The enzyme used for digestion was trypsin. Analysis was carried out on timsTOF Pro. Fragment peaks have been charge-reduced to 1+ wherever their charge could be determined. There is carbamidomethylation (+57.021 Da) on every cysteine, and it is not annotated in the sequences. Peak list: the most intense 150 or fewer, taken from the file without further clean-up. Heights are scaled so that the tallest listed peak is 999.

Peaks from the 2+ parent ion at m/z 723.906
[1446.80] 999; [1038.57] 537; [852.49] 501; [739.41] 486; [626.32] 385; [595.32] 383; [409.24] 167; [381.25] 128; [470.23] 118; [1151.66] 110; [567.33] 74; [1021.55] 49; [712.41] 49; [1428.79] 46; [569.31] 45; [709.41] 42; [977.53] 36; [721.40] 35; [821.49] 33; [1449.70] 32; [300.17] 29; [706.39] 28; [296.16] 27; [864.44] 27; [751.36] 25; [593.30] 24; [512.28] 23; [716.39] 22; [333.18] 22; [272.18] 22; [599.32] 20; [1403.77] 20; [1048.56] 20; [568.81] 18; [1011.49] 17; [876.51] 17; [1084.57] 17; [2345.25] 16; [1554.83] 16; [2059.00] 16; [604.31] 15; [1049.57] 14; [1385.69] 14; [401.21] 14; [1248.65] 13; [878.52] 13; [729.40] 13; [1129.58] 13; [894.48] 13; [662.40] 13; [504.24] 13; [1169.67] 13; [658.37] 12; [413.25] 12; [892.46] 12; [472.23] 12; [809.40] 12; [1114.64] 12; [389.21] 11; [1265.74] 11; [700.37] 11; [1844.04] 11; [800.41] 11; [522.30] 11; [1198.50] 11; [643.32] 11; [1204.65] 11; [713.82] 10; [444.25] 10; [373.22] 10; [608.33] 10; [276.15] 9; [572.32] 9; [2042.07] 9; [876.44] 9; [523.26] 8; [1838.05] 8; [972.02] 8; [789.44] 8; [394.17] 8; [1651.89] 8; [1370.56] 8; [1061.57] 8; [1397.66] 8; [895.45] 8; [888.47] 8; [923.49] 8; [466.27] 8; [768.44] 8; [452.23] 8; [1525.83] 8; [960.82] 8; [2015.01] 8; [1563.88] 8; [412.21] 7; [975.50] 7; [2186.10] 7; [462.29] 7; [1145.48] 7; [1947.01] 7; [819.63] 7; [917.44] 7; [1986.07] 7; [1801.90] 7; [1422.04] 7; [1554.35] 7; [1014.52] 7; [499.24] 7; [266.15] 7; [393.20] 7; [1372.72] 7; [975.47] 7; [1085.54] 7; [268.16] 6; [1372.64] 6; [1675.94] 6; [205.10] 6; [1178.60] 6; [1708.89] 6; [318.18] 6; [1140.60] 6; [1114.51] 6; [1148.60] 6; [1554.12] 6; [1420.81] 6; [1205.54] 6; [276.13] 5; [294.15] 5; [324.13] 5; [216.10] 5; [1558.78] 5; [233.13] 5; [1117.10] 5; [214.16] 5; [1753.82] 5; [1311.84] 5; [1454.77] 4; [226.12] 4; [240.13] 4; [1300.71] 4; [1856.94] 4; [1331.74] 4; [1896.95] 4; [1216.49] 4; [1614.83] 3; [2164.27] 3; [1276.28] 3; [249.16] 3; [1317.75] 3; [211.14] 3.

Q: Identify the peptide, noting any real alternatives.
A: (-17.03)-QALIWLLGVHGEK 99%

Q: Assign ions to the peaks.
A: a3 = 268.16, int IW-CO = 272.18, y2 = 276.15, int GVH = 294.15, b3 = 296.16, int IW = 300.17, int HGE = 324.13, y3 = 333.18, a4 = 381.25, b4 = 409.24, int LIW = 413.25, y4-H2O = 452.23, y4 = 470.23, y10-H2O^2+ = 567.33, y5 = 569.31, b5 = 595.32, y6 = 626.32, y7-H2O = 721.40, y7 = 739.41, b7 = 821.49, y8 = 852.49, b8 = 878.52, y9-NH3 = 1021.55, y9 = 1038.57, b10 = 1114.64, y10 = 1151.66, b12 = 1300.71, prec = 1446.80

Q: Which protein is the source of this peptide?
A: AP-4 complex subunit beta-1 (Ap4b1, Q9WV76), residues 437 to 449; it is shared, with other genes numbering 2.

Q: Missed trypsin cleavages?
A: None were missed.

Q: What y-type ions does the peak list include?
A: y2, y3, y4, y5, y6, y7, y8, y9 and y10.